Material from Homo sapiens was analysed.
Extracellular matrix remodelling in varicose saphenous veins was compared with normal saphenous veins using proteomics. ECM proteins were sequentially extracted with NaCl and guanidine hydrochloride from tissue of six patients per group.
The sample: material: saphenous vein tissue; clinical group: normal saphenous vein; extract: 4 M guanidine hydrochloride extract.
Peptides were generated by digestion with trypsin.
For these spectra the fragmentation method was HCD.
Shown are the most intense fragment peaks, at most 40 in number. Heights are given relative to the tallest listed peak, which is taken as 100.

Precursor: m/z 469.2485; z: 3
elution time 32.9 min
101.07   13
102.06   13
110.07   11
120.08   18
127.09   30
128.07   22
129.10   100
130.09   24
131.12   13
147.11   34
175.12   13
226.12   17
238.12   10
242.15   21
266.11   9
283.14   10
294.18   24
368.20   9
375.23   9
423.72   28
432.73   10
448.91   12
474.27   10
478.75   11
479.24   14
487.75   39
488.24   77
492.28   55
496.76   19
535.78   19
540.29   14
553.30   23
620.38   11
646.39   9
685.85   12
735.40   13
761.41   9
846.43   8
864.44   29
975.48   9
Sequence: [Carbamyl]-EKLQEDKPTFK
Reliability: 0.98
Competing matches: none found
Matched intensity: 72%
Fragment assignments:
y1: 147.11
y2: 294.18
y4: 492.28
y5: 620.38
y6: 735.40
y6^2: 368.20
y7: 864.44
y7^2: 432.73
y8^2: 496.76
y9^2: 553.30
y1-H2O: 129.10
y1-NH3: 130.09
y4-H2O: 474.27
y7-H2O: 846.43
y7-H2O^2: 423.72
y8-NH3: 975.48
y8-H2O^2: 487.75
y8-NH3^2: 488.24
b2-H2O: 283.14
internal-LQ: 242.15
Q immonium: 101.07
E immonium: 102.06
F immonium: 120.08